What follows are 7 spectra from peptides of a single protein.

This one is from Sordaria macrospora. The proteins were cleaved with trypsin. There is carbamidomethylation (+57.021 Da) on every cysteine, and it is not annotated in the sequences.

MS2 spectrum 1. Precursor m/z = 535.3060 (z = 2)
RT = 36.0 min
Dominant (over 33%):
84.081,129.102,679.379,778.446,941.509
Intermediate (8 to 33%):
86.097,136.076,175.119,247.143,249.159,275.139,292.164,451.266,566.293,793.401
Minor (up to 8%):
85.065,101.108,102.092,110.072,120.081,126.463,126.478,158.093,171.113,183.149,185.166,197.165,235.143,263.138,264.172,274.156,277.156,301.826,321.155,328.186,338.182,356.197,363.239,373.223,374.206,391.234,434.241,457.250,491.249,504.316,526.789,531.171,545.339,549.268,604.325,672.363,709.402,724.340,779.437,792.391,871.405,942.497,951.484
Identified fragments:
84.081: Imm-K-NH3
86.097: Imm-L/I
101.108: a1
136.076: Imm-Y
158.093: y1-NH3
175.119: y1
235.143: internal YV-CO
249.159: internal LY-CO
263.138: internal YV
264.172: a2
274.156: b2-H2O
275.139: b2-NH3
277.156: internal LY
292.164: b2
321.155: y2-NH3
328.186: internal VLD
338.182: y2
363.239: a3
373.223: b3-H2O
374.206: b3-NH3
391.234: b3
434.241: y3-NH3
451.266: y3
491.249: internal YVLD
504.316: b4
526.789: precursor-NH3(2+)
549.268: y4-NH3
566.293: y4
679.379: y5
778.446: y6
941.509: y7
Peptide matches:
1. KYVLDLYR, 99%

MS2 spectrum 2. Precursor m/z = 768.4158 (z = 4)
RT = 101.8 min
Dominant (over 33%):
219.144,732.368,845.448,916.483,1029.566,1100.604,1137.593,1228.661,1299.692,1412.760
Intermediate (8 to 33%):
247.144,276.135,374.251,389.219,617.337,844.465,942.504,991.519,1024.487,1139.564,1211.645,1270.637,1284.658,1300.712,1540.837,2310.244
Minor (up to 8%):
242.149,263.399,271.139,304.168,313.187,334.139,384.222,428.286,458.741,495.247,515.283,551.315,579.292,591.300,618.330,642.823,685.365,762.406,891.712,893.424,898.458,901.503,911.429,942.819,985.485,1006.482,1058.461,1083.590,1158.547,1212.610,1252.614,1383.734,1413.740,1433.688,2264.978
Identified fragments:
242.149: internal QL
247.144: b2
271.139: internal AQA
276.135: internal FQ
304.168: b3
313.187: internal QLA
334.139: internal FGE
374.251: y3
384.222: internal LAQA
389.219: internal LFQ
458.741: y8(2+)
515.283: y9(2+)
579.292: b11(2+)
617.337: y5
732.368: y6
762.406: y14-NH3(2+)
844.465: y15(2+)
845.448: y7
898.458: b8
916.483: y8
985.485: b9
1029.566: y9
1083.590: y10-NH3
1100.604: y10
1139.564: b11-H2O
1211.645: y11-NH3
1228.661: y11
1252.614: b12-H2O
1270.637: b12
1299.692: y12
1383.734: b13
1412.760: y13
1540.837: y14
2310.244: y21
Peptide matches:
1. VFGEQTVHSATLLFQLAQALALDQDAKR, 99%

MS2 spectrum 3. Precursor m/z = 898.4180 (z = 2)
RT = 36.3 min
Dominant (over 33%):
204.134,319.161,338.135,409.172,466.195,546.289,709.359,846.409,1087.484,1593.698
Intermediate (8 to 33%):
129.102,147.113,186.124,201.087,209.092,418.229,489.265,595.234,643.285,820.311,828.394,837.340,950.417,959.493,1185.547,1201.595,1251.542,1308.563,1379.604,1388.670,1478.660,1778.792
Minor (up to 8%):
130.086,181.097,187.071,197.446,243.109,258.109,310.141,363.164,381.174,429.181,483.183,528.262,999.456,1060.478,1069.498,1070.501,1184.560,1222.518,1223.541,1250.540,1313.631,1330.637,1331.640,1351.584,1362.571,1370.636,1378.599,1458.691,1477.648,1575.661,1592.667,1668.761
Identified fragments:
129.102: y1-H2O
130.086: y1-NH3
147.113: y1
181.097: a2
186.124: y2-H2O
187.071: internal GE
201.087: internal EA
204.134: y2
209.092: b2
243.109: internal NQ
258.109: internal EAG
310.141: a3
319.161: y3
338.135: b3
381.174: a4
409.172: b4
418.229: y4
466.195: b5
489.265: y5
546.289: y6
595.234: b6
709.359: y7
820.311: b8-NH3
828.394: y8-H2O
837.340: b8
846.409: y8
950.417: b9
959.493: y9
1087.484: b10
1184.560: y11-NH3
1201.595: y11
1250.540: b11
1330.637: y12
1331.640: y12 13C
1370.636: y13-NH3
1378.599: b13
1458.691: y14
1575.661: b15-NH3
Peptide matches:
1. [-17.0265]-QPEAGENQIHYGAVDGK, 99%

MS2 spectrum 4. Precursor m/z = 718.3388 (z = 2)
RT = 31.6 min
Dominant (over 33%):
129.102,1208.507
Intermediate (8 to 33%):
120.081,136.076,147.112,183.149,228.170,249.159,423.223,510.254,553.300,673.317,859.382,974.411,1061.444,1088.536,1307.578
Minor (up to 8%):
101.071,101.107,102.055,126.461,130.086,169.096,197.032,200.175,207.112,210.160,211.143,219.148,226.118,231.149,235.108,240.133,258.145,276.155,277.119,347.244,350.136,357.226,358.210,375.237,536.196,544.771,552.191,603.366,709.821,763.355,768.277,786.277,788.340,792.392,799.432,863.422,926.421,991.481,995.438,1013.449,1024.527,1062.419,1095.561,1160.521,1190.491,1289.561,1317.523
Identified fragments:
101.107: a1
102.055: Imm-E
120.081: Imm-F
129.102: y1-H2O
130.086: y1-NH3
136.076: Imm-Y
147.112: y1
200.175: a2
207.112: internal FS-CO
210.160: b2-H2O
211.143: b2-NH3
228.170: b2
235.108: internal FS
258.145: y2-H2O
276.155: y2
277.119: internal FE
347.244: a3
350.136: internal FSD
357.226: b3-H2O
358.210: b3-NH3
375.237: b3
423.223: y3
510.254: y4
673.317: y5
709.821: precursor-NH3(2+)
763.355: b7
788.340: y6
859.382: y7
926.421: b8
974.411: y8
995.438: b9-H2O
1013.449: b9
1061.444: y9
1160.521: b10
1190.491: y10-H2O
1208.507: y10
1289.561: b11
1307.578: y11
Peptide matches:
1. KVFSDADYSFEK, 99%
Probably mixed in: YLAPQAQEM[+15.9949]AGLK (2+), giving y7 792.392, y8 863.422, y9 991.481, y10 1088.536

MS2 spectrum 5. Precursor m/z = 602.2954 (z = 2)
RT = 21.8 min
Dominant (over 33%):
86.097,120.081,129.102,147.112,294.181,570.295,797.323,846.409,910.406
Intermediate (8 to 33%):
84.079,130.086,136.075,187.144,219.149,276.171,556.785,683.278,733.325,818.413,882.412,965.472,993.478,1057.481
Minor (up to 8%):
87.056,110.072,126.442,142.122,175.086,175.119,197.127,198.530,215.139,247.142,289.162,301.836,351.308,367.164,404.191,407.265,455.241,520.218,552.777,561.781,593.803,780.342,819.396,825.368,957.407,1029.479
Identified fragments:
84.079: Imm-K-NH3
86.097: Imm-L/I
87.056: Imm-N
120.081: Imm-F
129.102: y1-H2O
130.086: y1-NH3
136.075: Imm-Y
147.112: y1
276.171: y2-H2O
294.181: y2
407.265: y3
520.218: b4
570.295: precursor-CH4SO(2+)
683.278: b5
733.325: b6-CH4SO
797.323: b6
846.409: b7-CH4SO
882.412: a7
910.406: b7
993.478: b8-CH4SO
1029.479: a8
1057.481: b8
Peptide matches:
1. M[+15.9949]RESYNIFK, 99%

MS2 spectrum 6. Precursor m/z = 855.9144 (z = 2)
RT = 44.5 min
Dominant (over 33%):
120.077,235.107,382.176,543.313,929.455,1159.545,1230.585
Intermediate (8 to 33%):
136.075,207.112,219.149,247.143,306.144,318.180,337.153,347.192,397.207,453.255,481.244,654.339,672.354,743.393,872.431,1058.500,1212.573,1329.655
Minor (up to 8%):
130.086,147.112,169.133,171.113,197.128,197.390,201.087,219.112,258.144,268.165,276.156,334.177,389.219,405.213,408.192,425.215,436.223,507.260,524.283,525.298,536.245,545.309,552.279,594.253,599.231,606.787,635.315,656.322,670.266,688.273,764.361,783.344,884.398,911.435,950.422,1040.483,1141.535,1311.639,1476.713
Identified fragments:
130.086: y1-NH3
136.075: Imm-Y
147.112: y1
169.133: internal PV-CO
171.113: internal VA
197.128: internal PV
201.087: internal EA
207.112: a2
219.112: internal AF
219.149: internal FV-CO
235.107: b2
247.143: internal FV
258.144: y2-H2O
268.165: internal PVA
276.156: y2
318.180: internal AFV
347.192: y3
382.176: b3
389.219: internal AFVA
397.207: internal AEPV
481.244: b4
524.283: a5
525.298: y5-H2O
543.313: y5
552.279: b5
606.787: y12-H2O(2+)
635.315: b6-H2O
654.339: y6-H2O
656.322: y13-H2O(2+)
672.354: y6
743.393: y7
764.361: b7-H2O
872.431: y8
929.455: y9
950.422: b9-H2O
1040.483: y10-H2O
1058.500: y10
1141.535: y11-H2O
1159.545: y11
1212.573: y12-H2O
1230.585: y12
1311.639: y13-H2O
1329.655: y13
1476.713: y14
Peptide matches:
1. YAFVATEGEAEPVAEK, 99%

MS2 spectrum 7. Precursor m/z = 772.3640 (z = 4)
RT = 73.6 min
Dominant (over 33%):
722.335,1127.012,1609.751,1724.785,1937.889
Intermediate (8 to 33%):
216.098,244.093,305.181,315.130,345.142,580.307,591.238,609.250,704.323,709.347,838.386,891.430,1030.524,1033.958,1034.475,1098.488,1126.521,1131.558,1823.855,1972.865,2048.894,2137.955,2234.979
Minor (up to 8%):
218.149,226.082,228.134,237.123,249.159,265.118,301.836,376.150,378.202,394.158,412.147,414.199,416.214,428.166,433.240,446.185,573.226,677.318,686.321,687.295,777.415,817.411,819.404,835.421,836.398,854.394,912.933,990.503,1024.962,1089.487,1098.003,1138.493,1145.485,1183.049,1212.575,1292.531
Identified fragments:
216.098: b2
218.149: y2
226.082: internal EN-H2O
228.134: internal LGG
237.123: internal TY-CO
244.093: internal EN
265.118: internal TY
305.181: y3
315.130: internal AEN
345.142: b3
376.150: internal ETY-H2O
378.202: internal TYL
394.158: internal ETY
414.199: internal AENV
416.214: y4-NH3
433.240: y4
446.185: b4
580.307: y5
591.238: b5-H2O
609.250: b5
704.323: b6-H2O
709.347: y6
722.335: b6
817.411: b7-H2O
835.421: b7
838.386: y7
854.394: y14-NH3(2+)
1024.962: y17-H2O(2+)
1033.958: y17(2+)
1089.487: y19-NH3(2+)
1098.003: y19(2+)
1126.521: y20(2+)
1183.049: y21(2+)
1609.751: y13
1724.785: y14
1823.855: y15
1937.889: y16
2048.894: y17-H2O
2137.955: y18
2234.979: y20-NH3
Peptide matches:
1. SQETYLLGGAENVDSLRDWNEEFQSAK, 99%

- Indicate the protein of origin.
  Clustered mitochondria protein homolog (CLU1, A0A8S8ZTN5).

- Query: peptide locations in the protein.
  SQETYLLGGAENVDSLRDWNEEFQSAK (249-275), QPEAGENQIHYGAVDGK (404-420), KYVLDLYR (473-480), KVFSDADYSFEK (756-767), YAFVATEGEAEPVAEK (819-834), VFGEQTVHSATLLFQLAQALALDQDAKR (1055-1082), MRESYNIFK (1087-1095).

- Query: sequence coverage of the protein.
  The peptides include 117 of the 1199 residues of the protein (10%).